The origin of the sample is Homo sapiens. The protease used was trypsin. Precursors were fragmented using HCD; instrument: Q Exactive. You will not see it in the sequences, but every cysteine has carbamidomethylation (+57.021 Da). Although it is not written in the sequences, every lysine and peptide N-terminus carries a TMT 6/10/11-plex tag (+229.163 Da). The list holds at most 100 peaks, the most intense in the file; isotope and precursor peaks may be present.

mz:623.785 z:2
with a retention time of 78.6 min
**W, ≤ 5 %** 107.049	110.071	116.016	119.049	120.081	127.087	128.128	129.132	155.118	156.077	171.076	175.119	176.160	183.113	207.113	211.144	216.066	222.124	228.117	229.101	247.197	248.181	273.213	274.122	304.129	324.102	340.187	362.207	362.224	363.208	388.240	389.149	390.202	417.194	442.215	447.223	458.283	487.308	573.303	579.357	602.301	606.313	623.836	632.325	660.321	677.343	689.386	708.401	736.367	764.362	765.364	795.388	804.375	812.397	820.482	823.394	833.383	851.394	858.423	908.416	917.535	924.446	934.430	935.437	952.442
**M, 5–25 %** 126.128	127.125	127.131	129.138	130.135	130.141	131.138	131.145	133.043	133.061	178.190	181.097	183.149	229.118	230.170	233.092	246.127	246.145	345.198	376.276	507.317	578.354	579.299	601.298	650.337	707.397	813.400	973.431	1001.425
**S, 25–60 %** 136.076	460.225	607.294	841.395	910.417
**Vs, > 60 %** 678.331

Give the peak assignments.
120.081: immonium F; 126.128: reporter ion; 127.125: reporter ion; 127.131: reporter ion; 128.128: reporter ion; 129.132: reporter ion; 129.138: reporter ion; 130.135: reporter ion; 130.141: reporter ion; 131.138: reporter ion; 131.145: reporter ion; 133.043: immonium C(cam); 133.061: y1; 136.076: immonium Y; 229.118: y2-NH3; 230.170: intact tag; 246.127: int CL-CO; 246.145: y2; 274.122: int CL; 324.102: int YC; 345.198: b1; 389.149: y3-NH3; 442.215: b2-H2O; 460.225: b2; 579.299: a3; 607.294: b3; 650.337: a4; 660.321: b4-H2O; 678.331: b4; 813.400: a5; 841.395: b5; 973.431: a6; 1001.425: b6

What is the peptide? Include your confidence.
DDFAYCLN 0.99

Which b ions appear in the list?
b1, b2, b3, b4, b5 and b6.

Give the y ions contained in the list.
y1 and y2.

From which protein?
Four and a half LIM domains protein 2 (FHL2, Q14192), residues 204 to 211.

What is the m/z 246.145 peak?
The peak at m/z 246.145 is assigned to y2, which represents the last 2 residues (LN), charge 1+.